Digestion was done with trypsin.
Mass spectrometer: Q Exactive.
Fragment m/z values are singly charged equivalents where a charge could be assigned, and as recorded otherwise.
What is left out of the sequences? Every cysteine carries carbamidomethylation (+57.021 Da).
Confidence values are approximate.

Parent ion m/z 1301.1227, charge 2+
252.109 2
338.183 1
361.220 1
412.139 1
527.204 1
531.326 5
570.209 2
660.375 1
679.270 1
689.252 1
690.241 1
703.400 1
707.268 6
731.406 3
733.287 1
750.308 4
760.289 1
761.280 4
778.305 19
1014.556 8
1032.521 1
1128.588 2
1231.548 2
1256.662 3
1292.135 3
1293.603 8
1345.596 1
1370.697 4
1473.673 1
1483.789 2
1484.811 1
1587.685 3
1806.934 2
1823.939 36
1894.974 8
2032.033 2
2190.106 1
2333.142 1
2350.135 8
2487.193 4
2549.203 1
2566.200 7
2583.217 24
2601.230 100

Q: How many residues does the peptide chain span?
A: Its length is 25 residues.

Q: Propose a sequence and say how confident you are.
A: NHCGTHAPGWLNGANPSVAEGIVSR - high, 99%

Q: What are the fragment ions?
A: 361.220 -> y3 +VSR | 531.326 -> y5 +GI | 731.406 -> y7 +AE | 1014.556 -> y10 +PSV | 1256.662 -> y13 +GAN | 1370.697 -> y14 +N | 1483.789 -> y15 +L | 1823.939 -> y18 +PGW | 1894.974 -> y19 +A | 2032.033 -> y20 +H | 2190.106 -> y22 +GT | 2350.135 -> y23 +C | 2487.193 -> y24 +H | 252.109 -> b2 +NH | 412.139 -> b3 +C | 570.209 -> b5 +GT | 707.268 -> b6 +H | 778.305 -> b7 +A | 1231.548 -> b11 | 1345.596 -> b12 +N | 1587.685 -> b15 +GAN | 689.252 -> b6-H2O | 690.241 -> b6-NH3 | 760.289 -> b7-H2O | 761.280 -> b7-NH3 | 679.270 -> a6 | 750.308 -> a7 | 2601.230 -> parent

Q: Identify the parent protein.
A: UMOD/GP2/OIT3-like D8C domain-containing protein (NEMVEDRAFT_v1g242253, A7S1S9), residues 74 to 98.

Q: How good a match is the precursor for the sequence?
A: Error in ppm: +0.2 (calculated m/z 1301.1224).